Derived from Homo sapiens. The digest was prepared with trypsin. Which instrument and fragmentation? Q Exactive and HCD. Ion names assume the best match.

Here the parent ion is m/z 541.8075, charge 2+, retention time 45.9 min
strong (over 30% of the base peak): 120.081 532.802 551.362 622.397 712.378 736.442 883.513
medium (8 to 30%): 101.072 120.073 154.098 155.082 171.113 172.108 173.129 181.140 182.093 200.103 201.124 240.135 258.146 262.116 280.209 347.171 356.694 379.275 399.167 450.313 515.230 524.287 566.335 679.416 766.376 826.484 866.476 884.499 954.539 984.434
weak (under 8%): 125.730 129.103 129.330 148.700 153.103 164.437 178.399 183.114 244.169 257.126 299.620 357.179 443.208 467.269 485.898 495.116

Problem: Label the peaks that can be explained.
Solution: 120.081 (imm. F), 532.802 (precursor-H2O^2), 883.513 (y_8), 551.362 (y_5), 736.442 (y_7), 622.397 (y_6), 450.313 (y_4), 182.093 (b_2-H2O), 200.103 (b_2), 181.140 (y_1), 172.108 (a_2), 954.539 (y_9), 515.230 (b_5-NH3), 262.116 (internal-FN), 280.209 (y_2), 101.072 (a_1), 866.476 (y_8-NH3), 171.113 (internal-AV), 379.275 (y_3), 347.171 (b_3), 443.208 (b_4-H2O)

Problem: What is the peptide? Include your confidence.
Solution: QAFNATAVVR[Label:13C(6)]
P(correct): 0.99

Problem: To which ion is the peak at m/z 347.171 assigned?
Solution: The peak at m/z 347.171 belongs to b_3, i.e. the first 3 residues (QAF), charge 1+.